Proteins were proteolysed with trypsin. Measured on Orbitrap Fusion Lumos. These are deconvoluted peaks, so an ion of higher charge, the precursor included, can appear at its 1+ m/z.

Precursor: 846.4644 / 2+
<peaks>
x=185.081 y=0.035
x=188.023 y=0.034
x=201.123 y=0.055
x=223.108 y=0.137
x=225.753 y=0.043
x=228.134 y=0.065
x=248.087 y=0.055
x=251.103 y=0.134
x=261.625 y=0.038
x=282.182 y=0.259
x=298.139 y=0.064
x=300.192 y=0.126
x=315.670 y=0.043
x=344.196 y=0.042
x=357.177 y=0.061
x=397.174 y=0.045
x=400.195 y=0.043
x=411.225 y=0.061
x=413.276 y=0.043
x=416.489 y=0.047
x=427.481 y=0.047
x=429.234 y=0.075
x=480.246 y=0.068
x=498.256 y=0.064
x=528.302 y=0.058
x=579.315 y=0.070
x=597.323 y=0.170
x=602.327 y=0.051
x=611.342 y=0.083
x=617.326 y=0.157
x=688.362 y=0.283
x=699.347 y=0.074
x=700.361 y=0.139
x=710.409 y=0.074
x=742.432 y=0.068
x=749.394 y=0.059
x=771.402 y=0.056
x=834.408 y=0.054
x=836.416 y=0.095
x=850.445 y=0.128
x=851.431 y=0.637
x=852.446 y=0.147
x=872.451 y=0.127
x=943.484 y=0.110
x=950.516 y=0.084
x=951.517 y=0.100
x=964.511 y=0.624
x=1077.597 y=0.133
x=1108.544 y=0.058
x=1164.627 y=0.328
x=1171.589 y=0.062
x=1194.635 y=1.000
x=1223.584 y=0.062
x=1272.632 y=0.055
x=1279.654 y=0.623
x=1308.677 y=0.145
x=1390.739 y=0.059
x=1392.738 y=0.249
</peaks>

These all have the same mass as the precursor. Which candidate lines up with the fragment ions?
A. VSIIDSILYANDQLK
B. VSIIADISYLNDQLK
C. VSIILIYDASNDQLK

VSIIDSILYANDQLK, listed as A.

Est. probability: 99%
Matched peaks: 617.326 y5, 688.362 y6, 851.431 y7, 964.511 y8, 1077.597 y9, 1164.627 y10, 1279.654 y11, 1392.738 y12, 300.192 b3, 413.276 b4, 528.302 b5, 834.408 y7-NH3, 282.182 b3-H2O, 597.323 b6-H2O, 710.409 b7-H2O, 201.123 internal SI, 357.177 internal DQL, 429.234 internal SIID